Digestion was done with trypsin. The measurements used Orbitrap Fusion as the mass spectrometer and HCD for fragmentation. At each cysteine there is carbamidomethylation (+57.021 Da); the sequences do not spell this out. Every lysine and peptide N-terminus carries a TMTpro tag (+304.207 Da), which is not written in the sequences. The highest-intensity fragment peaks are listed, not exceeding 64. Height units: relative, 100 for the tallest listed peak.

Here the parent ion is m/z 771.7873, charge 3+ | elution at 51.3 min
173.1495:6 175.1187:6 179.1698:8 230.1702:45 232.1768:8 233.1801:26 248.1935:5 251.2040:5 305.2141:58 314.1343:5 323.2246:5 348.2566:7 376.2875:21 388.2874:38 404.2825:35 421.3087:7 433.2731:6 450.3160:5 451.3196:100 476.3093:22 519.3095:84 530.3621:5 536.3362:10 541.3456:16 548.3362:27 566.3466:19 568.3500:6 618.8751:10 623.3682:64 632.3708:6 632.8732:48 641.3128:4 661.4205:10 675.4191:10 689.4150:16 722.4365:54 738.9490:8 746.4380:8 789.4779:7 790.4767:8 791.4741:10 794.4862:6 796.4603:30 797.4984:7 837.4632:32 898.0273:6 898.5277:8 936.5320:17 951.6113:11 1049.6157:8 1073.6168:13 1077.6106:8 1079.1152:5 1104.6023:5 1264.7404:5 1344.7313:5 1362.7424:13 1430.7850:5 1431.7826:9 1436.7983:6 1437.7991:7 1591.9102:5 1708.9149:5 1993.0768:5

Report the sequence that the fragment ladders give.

Precursor: m/z 771.7873; charge: 3+; neutral mass: 2312.340 Da.

y series | from C-terminus | start H2O + H+ (19.018):
y1 451.3196: +432.3018 = K(+304.21)
y2 566.3466: +115.0270 = D
y3 623.3682: +57.0216 = G
y4 722.4365: +99.0683 = V
y5 837.4632: +115.0267 = D
y6 936.5320: +99.0688 = V
y7 1049.6157: +113.0837 = L/I
y(n) 1362.7424: +313.1267 = residues not identified by this step
MH+ minus the last y ion: 950.60 = residues not identified by this step

b ions read from the N-terminal end; the starting point is a proton (1.007):
b1 404.2825: +403.2752 = V with the terminal +304.21
b2 519.3095: +115.0270 = D
b3 951.6113: +432.3018 = K(+304.21)
b(n) 1264.7404: +313.1291 = residues not identified by this step
b(n) 1591.9102: +327.1698 = residues not identified by this step

From these steps alone: VDK[313.1291 Da]LVDVGDK. Mass does not tell L from I, so L stands for either.

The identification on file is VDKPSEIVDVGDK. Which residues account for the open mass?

313.1291: PSE, 313.127 by calculation
Calculated mass 2312.341 Da; observed 2312.340 Da.

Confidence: 0.99
Ions assigned: intact tag (305.2141); internal PSE (314.1343); a1 (376.2875); b1 (404.2825); y1 (451.3196); b3²⁺ (476.3093); b2 (519.3095); internal KP (530.3621); y2-H2O (548.3362); y2 (566.3466); b5²⁺ (568.3500); y3 (623.3682); b6²⁺ (632.8732); internal PSEIVD (641.3128); b7²⁺ (689.4150); y4 (722.4365); b8²⁺ (738.9490); internal KPSE (746.4380); b9²⁺ (796.4603); y5 (837.4632); y11²⁺ (898.0273); y11²⁺ 13C (898.5277); y6 (936.5320); b3 (951.6113); y7 (1049.6157); b6 (1264.7404); y10-H2O (1344.7313); y10 (1362.7424); b9 (1591.9102)